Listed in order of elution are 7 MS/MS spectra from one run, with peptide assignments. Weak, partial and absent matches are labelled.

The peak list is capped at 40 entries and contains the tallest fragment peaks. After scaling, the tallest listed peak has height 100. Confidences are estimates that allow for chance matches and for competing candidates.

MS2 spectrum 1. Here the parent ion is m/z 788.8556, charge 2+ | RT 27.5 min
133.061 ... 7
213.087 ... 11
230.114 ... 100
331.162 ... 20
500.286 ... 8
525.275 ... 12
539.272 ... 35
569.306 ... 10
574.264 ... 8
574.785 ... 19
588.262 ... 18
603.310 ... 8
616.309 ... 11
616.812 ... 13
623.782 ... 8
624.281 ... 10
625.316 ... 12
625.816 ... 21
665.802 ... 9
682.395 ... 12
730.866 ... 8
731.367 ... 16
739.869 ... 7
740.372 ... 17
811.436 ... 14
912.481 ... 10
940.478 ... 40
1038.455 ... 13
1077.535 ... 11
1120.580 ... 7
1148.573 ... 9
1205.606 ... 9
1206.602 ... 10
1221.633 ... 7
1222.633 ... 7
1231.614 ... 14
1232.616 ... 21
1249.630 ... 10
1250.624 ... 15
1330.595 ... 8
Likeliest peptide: LRTES(+79.97)IEEHATPN (prob. 95%)
Labelled peaks:
133.061 ... 7 <y_1>
213.087 ... 11 <y_2-NH3>
230.114 ... 100 <y_2>
331.162 ... 20 <y_3>
500.286 ... 8 <b_4>
525.275 ... 12 <n/a>
539.272 ... 35 <b_9-H3PO4++>
569.306 ... 10 <b_5-H3PO4>
574.264 ... 8 <n/a>
574.785 ... 19 <b_10-H3PO4++>
588.262 ... 18 <b_9++>
603.310 ... 8 <n/a>
616.309 ... 11 <n/a>
616.812 ... 13 <n/a>
623.782 ... 8 <b_10++>
624.281 ... 10 <b_10++ M+1>
625.316 ... 12 <b_11-H3PO4++>
625.816 ... 21 <n/a>
665.802 ... 9 <n/a>
682.395 ... 12 <b_6-H3PO4>
730.866 ... 8 <n/a>
731.367 ... 16 <n/a>
739.869 ... 7 <precursor-H3PO4++>
740.372 ... 17 <n/a>
811.436 ... 14 <b_7-H3PO4>
912.481 ... 10 <n/a>
940.478 ... 40 <b_8-H3PO4>
1038.455 ... 13 <b_8>
1077.535 ... 11 <b_9-H3PO4>
1120.580 ... 7 <n/a>
1148.573 ... 9 <b_10-H3PO4>
1205.606 ... 9 <n/a>
1206.602 ... 10 <n/a>
1221.633 ... 7 <n/a>
1222.633 ... 7 <n/a>
1231.614 ... 14 <n/a>
1232.616 ... 21 <n/a>
1249.630 ... 10 <b_11-H3PO4>
1250.624 ... 15 <b_11-H3PO4 M+1>
1330.595 ... 8 <n/a>

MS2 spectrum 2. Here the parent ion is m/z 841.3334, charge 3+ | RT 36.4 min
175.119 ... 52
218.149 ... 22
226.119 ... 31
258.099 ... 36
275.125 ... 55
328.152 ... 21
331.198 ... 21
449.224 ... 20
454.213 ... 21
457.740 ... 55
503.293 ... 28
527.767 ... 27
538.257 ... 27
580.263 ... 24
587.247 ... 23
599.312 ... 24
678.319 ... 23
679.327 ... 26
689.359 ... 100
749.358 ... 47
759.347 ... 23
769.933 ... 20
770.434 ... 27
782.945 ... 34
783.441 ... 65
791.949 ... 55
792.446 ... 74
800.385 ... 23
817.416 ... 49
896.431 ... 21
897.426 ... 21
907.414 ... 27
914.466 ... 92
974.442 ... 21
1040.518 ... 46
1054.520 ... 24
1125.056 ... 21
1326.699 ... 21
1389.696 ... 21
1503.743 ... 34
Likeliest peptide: LPAPQEDT(+79.97)AS(+79.97)EAGT(+79.97)PQGEVQTR (prob. 70%)
Labelled peaks:
175.119 ... 52 <y_1>
218.149 ... 22 <n/a>
226.119 ... 31 <n/a>
258.099 ... 36 <n/a>
275.125 ... 55 <n/a>
328.152 ... 21 <n/a>
331.198 ... 21 <n/a>
449.224 ... 20 <y_8-NH3++>
454.213 ... 21 <n/a>
457.740 ... 55 <y_8++>
503.293 ... 28 <y_4>
527.767 ... 27 <y_10-H3PO4++>
538.257 ... 27 <n/a>
580.263 ... 24 <n/a>
587.247 ... 23 <n/a>
599.312 ... 24 <n/a>
678.319 ... 23 <n/a>
679.327 ... 26 <n/a>
689.359 ... 100 <y_6>
749.358 ... 47 <n/a>
759.347 ... 23 <n/a>
769.933 ... 20 <n/a>
770.434 ... 27 <n/a>
782.945 ... 34 <n/a>
783.441 ... 65 <n/a>
791.949 ... 55 <n/a>
792.446 ... 74 <n/a>
800.385 ... 23 <y_7-NH3>
817.416 ... 49 <y_7>
896.431 ... 21 <n/a>
897.426 ... 21 <n/a>
907.414 ... 27 <n/a>
914.466 ... 92 <y_8>
974.442 ... 21 <n/a>
1040.518 ... 46 <n/a>
1054.520 ... 24 <y_10-H3PO4>
1125.056 ... 21 <n/a>
1326.699 ... 21 <n/a>
1389.696 ... 21 <n/a>
1503.743 ... 34 <n/a>

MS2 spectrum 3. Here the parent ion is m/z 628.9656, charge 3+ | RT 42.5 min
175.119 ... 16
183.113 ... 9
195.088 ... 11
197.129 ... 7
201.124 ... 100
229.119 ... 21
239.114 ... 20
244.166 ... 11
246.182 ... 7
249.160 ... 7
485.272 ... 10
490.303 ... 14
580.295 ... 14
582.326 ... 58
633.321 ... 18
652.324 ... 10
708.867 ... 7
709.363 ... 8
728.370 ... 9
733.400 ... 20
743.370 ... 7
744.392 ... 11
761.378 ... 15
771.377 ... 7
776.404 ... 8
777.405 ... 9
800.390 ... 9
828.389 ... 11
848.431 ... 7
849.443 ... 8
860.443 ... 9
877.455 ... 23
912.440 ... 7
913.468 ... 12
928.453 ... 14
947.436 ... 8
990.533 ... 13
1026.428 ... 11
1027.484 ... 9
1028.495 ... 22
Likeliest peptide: DLDGSYDQLTGHPPGPSK picked at isotope +1 (prob. 90%)
Labelled peaks:
175.119 ... 16 <n/a>
183.113 ... 9 <n/a>
195.088 ... 11 <int GH>
197.129 ... 7 <n/a>
201.124 ... 100 <a_2>
229.119 ... 21 <b_2>
239.114 ... 20 <n/a>
244.166 ... 11 <n/a>
246.182 ... 7 <n/a>
249.160 ... 7 <n/a>
485.272 ... 10 <y_5>
490.303 ... 14 <n/a>
580.295 ... 14 <n/a>
582.326 ... 58 <y_6>
633.321 ... 18 <n/a>
652.324 ... 10 <n/a>
708.867 ... 7 <n/a>
709.363 ... 8 <n/a>
728.370 ... 9 <n/a>
733.400 ... 20 <n/a>
743.370 ... 7 <n/a>
744.392 ... 11 <n/a>
761.378 ... 15 <n/a>
771.377 ... 7 <n/a>
776.404 ... 8 <y_8>
777.405 ... 9 <y_8 M+1>
800.390 ... 9 <n/a>
828.389 ... 11 <y_16++>
848.431 ... 7 <n/a>
849.443 ... 8 <n/a>
860.443 ... 9 <n/a>
877.455 ... 23 <y_9>
912.440 ... 7 <n/a>
913.468 ... 12 <n/a>
928.453 ... 14 <n/a>
947.436 ... 8 <n/a>
990.533 ... 13 <y_10>
1026.428 ... 11 <n/a>
1027.484 ... 9 <n/a>
1028.495 ... 22 <n/a>

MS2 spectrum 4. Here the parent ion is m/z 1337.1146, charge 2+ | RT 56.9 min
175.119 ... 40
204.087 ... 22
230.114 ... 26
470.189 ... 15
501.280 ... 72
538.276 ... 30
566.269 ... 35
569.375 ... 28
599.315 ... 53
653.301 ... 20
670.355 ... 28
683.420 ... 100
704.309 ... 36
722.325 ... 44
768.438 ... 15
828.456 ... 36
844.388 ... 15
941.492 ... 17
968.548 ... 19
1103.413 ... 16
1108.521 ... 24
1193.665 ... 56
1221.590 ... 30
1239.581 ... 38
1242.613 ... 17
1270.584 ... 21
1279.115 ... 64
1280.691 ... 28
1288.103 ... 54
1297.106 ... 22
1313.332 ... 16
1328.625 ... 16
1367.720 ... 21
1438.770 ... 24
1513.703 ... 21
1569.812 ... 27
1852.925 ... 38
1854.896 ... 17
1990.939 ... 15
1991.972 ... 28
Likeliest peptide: TQAQHSS(+79.97)PGEMASSPQGLDNPALLR picked at isotope +1 (prob. 98%)
Labelled peaks:
175.119 ... 40 <y_1>
204.087 ... 22 <n/a>
230.114 ... 26 <b_2>
470.189 ... 15 <n/a>
501.280 ... 72 <n/a>
538.276 ... 30 <a_5>
566.269 ... 35 <b_5>
569.375 ... 28 <y_5>
599.315 ... 53 <n/a>
653.301 ... 20 <b_6>
670.355 ... 28 <n/a>
683.420 ... 100 <y_6>
704.309 ... 36 <n/a>
722.325 ... 44 <b_7-H3PO4>
768.438 ... 15 <n/a>
828.456 ... 36 <n/a>
844.388 ... 15 <n/a>
941.492 ... 17 <n/a>
968.548 ... 19 <y_9>
1103.413 ... 16 <b_10>
1108.521 ... 24 <n/a>
1193.665 ... 56 <y_11>
1221.590 ... 30 <n/a>
1239.581 ... 38 <n/a>
1242.613 ... 17 <n/a>
1270.584 ... 21 <n/a>
1279.115 ... 64 <n/a>
1280.691 ... 28 <y_12>
1288.103 ... 54 <n/a>
1297.106 ... 22 <n/a>
1313.332 ... 16 <n/a>
1328.625 ... 16 <n/a>
1367.720 ... 21 <y_13>
1438.770 ... 24 <y_14>
1513.703 ... 21 <n/a>
1569.812 ... 27 <y_15>
1852.925 ... 38 <y_18>
1854.896 ... 17 <n/a>
1990.939 ... 15 <n/a>
1991.972 ... 28 <n/a>

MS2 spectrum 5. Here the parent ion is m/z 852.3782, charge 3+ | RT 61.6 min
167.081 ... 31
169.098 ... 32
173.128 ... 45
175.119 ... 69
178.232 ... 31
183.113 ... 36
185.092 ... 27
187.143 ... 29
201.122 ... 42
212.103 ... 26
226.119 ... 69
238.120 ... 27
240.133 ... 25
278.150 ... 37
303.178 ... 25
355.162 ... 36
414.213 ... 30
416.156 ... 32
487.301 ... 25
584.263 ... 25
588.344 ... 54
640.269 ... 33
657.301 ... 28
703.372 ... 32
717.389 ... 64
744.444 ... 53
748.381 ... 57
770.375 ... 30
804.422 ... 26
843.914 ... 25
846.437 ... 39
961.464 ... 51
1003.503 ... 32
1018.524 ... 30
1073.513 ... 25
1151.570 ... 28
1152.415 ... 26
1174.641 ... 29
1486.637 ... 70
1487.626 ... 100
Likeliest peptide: VTLQDYHLPDS(+79.97)DEDEETAIQR picked at isotope +1 (prob. 85%)
Labelled peaks:
167.081 ... 31 <n/a>
169.098 ... 32 <n/a>
173.128 ... 45 <a_2>
175.119 ... 69 <y_1>
178.232 ... 31 <n/a>
183.113 ... 36 <b_2-H2O>
185.092 ... 27 <n/a>
187.143 ... 29 <n/a>
201.122 ... 42 <b_2>
212.103 ... 26 <n/a>
226.119 ... 69 <n/a>
238.120 ... 27 <n/a>
240.133 ... 25 <n/a>
278.150 ... 37 <n/a>
303.178 ... 25 <y_2>
355.162 ... 36 <n/a>
414.213 ... 30 <int YHL>
416.156 ... 32 <int DYH>
487.301 ... 25 <y_4>
584.263 ... 25 <n/a>
588.344 ... 54 <y_5>
640.269 ... 33 <n/a>
657.301 ... 28 <n/a>
703.372 ... 32 <n/a>
717.389 ... 64 <y_6>
744.444 ... 53 <n/a>
748.381 ... 57 <n/a>
770.375 ... 30 <n/a>
804.422 ... 26 <n/a>
843.914 ... 25 <n/a>
846.437 ... 39 <y_7>
961.464 ... 51 <y_8>
1003.503 ... 32 <n/a>
1018.524 ... 30 <n/a>
1073.513 ... 25 <n/a>
1151.570 ... 28 <n/a>
1152.415 ... 26 <n/a>
1174.641 ... 29 <n/a>
1486.637 ... 70 <y_13-H3PO4>
1487.626 ... 100 <n/a>

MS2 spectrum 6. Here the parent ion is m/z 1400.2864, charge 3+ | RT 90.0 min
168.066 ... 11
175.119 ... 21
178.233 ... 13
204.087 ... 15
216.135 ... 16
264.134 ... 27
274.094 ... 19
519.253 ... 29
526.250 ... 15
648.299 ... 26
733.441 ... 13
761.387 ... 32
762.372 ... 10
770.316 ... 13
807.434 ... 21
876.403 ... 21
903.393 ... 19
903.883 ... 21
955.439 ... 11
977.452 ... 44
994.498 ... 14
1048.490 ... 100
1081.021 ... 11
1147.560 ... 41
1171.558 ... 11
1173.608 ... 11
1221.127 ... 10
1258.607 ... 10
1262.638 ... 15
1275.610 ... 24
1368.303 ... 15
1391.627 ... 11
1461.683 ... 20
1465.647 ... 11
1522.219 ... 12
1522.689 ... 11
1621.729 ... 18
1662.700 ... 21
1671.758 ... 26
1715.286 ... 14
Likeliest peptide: IEENAETPALEDSLSS(+79.97)PLESQQQC(+57.02)WQVATDIENTER picked at isotope +1 (prob. 45%); alternatively IEENAETPALEDSLSSPLES(+79.97)QQQC(+57.02)WQVATDIENTER picked at isotope +1 (prob. 15%); alternatively IEENAETPALEDSLS(+79.97)SPLESQQQC(+57.02)WQVATDIENTER picked at isotope +1 (prob. 10%); alternatively IEENAETPALEDS(+79.97)LSSPLESQQQC(+57.02)WQVATDIENTER picked at isotope +1 (prob. 10%)
Same sequence; the site is what is uncertain.
Labelled peaks for the first candidate:
168.066 ... 11 <n/a>
175.119 ... 21 <y_1>
178.233 ... 13 <n/a>
204.087 ... 15 <n/a>
216.135 ... 16 <n/a>
264.134 ... 27 <n/a>
274.094 ... 19 <n/a>
519.253 ... 29 <y_4>
526.250 ... 15 <int PALED>
648.299 ... 26 <y_5>
733.441 ... 13 <n/a>
761.387 ... 32 <y_6>
762.372 ... 10 <n/a>
770.316 ... 13 <b_7-NH3>
807.434 ... 21 <n/a>
876.403 ... 21 <y_7>
903.393 ... 19 <n/a>
903.883 ... 21 <n/a>
955.439 ... 11 <b_9>
977.452 ... 44 <y_8>
994.498 ... 14 <n/a>
1048.490 ... 100 <y_9>
1081.021 ... 11 <n/a>
1147.560 ... 41 <y_10>
1171.558 ... 11 <n/a>
1173.608 ... 11 <n/a>
1221.127 ... 10 <n/a>
1258.607 ... 10 <y_11-NH3>
1262.638 ... 15 <n/a>
1275.610 ... 24 <y_11>
1368.303 ... 15 <n/a>
1391.627 ... 11 <n/a>
1461.683 ... 20 <y_12>
1465.647 ... 11 <n/a>
1522.219 ... 12 <n/a>
1522.689 ... 11 <n/a>
1621.729 ... 18 <y_13>
1662.700 ... 21 <n/a>
1671.758 ... 26 <n/a>
1715.286 ... 14 <n/a>

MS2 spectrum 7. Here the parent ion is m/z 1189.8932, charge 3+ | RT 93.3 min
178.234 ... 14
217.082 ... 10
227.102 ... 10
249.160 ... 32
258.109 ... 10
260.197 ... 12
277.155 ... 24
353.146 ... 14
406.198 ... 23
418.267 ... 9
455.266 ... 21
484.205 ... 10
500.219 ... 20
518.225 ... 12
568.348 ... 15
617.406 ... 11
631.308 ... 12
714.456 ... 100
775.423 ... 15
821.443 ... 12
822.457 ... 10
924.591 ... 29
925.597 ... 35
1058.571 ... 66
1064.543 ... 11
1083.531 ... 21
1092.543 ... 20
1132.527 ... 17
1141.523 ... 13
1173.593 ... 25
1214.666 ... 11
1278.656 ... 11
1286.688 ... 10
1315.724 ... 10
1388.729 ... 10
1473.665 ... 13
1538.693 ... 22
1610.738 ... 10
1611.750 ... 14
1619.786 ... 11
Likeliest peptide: YLELPPRPS(+79.97)PESSESDWETLDPSVLEDASLK picked at isotope +1 (prob. 50%); alternatively YLELPPRPSPESS(+79.97)ESDWETLDPSVLEDASLK picked at isotope +1 (prob. 10%); alternatively YLELPPRPSPESSES(+79.97)DWETLDPSVLEDASLK picked at isotope +1 (prob. 10%); alternatively YLELPPRPSPES(+79.97)SESDWETLDPSVLEDASLK picked at isotope +1 (prob. 10%)
Same sequence; the site is what is uncertain.
Labelled peaks for the first candidate:
178.234 ... 14 <n/a>
217.082 ... 10 <n/a>
227.102 ... 10 <n/a>
249.160 ... 32 <a_2>
258.109 ... 10 <n/a>
260.197 ... 12 <y_2>
277.155 ... 24 <b_2>
353.146 ... 14 <n/a>
406.198 ... 23 <b_3>
418.267 ... 9 <y_4>
455.266 ... 21 <n/a>
484.205 ... 10 <n/a>
500.219 ... 20 <n/a>
518.225 ... 12 <n/a>
568.348 ... 15 <n/a>
617.406 ... 11 <n/a>
631.308 ... 12 <n/a>
714.456 ... 100 <n/a>
775.423 ... 15 <y_7>
821.443 ... 12 <n/a>
822.457 ... 10 <n/a>
924.591 ... 29 <n/a>
925.597 ... 35 <n/a>
1058.571 ... 66 <y_10>
1064.543 ... 11 <n/a>
1083.531 ... 21 <n/a>
1092.543 ... 20 <n/a>
1132.527 ... 17 <n/a>
1141.523 ... 13 <n/a>
1173.593 ... 25 <y_11>
1214.666 ... 11 <n/a>
1278.656 ... 11 <n/a>
1286.688 ... 10 <y_12>
1315.724 ... 10 <n/a>
1388.729 ... 10 <n/a>
1473.665 ... 13 <n/a>
1538.693 ... 22 <n/a>
1610.738 ... 10 <n/a>
1611.750 ... 14 <n/a>
1619.786 ... 11 <n/a>

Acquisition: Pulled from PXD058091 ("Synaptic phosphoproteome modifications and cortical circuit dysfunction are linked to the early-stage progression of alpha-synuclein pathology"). The origin of the sample is Mus musculus. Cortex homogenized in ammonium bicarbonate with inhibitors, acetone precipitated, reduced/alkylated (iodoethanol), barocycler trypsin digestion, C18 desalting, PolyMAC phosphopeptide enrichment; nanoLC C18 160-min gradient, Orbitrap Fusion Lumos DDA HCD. Experimental condition: strain: C57; material: sensorimotor cortex homogenate; treatment: alpha-synuclein preformed fibrils; time: 3 months post-injection; extract: phosphopeptide enrichment (PolyMAC). The protein sample was treated with trypsin for digestion. The fragmentation method was HCD, and the measurements were made on Orbitrap Fusion Lumos.